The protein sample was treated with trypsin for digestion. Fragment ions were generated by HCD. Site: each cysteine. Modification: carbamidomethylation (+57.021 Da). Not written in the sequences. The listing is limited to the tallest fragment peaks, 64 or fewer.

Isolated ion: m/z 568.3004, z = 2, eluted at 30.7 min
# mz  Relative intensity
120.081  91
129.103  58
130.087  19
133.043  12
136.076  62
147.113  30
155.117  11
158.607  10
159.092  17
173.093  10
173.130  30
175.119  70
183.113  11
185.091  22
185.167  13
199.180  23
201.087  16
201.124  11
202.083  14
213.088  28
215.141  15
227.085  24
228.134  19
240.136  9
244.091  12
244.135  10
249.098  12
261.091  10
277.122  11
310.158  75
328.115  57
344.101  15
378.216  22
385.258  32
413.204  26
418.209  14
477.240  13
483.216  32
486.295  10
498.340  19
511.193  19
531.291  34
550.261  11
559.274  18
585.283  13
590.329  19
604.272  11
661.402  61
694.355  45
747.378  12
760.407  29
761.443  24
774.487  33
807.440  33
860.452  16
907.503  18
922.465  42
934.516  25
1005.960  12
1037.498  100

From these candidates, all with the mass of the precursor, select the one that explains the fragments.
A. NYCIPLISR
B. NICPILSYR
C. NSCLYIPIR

Select C (NSCLYIPIR).

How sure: high, 99%
Fragment assignments: 133.04 imm. C(cam) | 136.08 imm. Y | 175.12 y1 | 202.08 b2 | 344.10 b3-H2O | 385.26 y3 | 498.34 y4 | 661.40 y5 | 774.49 y6 | 934.52 y7